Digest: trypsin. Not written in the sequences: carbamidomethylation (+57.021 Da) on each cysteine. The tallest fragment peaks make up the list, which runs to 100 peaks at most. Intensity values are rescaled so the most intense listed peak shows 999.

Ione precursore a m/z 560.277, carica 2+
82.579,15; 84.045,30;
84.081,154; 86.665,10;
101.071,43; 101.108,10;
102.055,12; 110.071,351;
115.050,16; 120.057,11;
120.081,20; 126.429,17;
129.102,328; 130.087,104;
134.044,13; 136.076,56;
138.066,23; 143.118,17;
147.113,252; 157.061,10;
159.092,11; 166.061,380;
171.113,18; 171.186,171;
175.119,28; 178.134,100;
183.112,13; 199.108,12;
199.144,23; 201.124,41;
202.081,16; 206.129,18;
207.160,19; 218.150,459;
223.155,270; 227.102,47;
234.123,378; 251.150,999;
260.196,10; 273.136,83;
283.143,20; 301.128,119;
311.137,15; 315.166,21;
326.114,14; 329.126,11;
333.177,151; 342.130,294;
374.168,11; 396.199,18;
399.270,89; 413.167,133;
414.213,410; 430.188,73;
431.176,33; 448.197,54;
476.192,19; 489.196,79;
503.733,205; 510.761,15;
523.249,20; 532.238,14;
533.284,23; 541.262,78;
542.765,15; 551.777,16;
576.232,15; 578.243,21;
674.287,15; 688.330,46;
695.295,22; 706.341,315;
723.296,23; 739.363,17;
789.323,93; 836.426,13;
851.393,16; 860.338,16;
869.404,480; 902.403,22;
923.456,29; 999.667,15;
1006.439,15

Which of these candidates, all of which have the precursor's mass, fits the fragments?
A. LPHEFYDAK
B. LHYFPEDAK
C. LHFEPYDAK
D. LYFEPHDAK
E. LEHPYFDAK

The answer is B. Count the b and y ions that match: 5 for A, 9 for B, 7 for C, 5 for D and 5 for E.

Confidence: firm
Interpreted peaks: 147.113 = y1, 218.150 = y2, 333.177 = y3, 706.341 = y6, 869.404 = y7, 503.733 = y8²⁺, 251.150 = b2, 414.213 = b3, 902.403 = b7, 129.102 = y1-H2O, 130.087 = y1-NH3, 201.124 = y2-NH3, 315.166 = y3-H2O, 541.262 = y5-H2O, 688.330 = y6-H2O, 851.393 = y7-H2O, 396.199 = b3-H2O, 223.155 = a2, 199.108 = int. PE-CO, 227.102 = int. PE, 273.136 = int. HY-CO, 283.143 = int. YF-CO, 301.128 = int. HY, 311.137 = int. YF, 342.130 = int. PED, 374.168 = int. FPE, 413.167 = int. PEDA, 448.197 = int. HYF, 489.196 = int. FPED, 84.045 = Imm-E-H2O, 84.081 = Imm-K-NH3, 101.108 = Imm-K, 102.055 = Imm-E, 110.071 = Imm-H, 120.081 = Imm-F, 136.076 = Imm-Y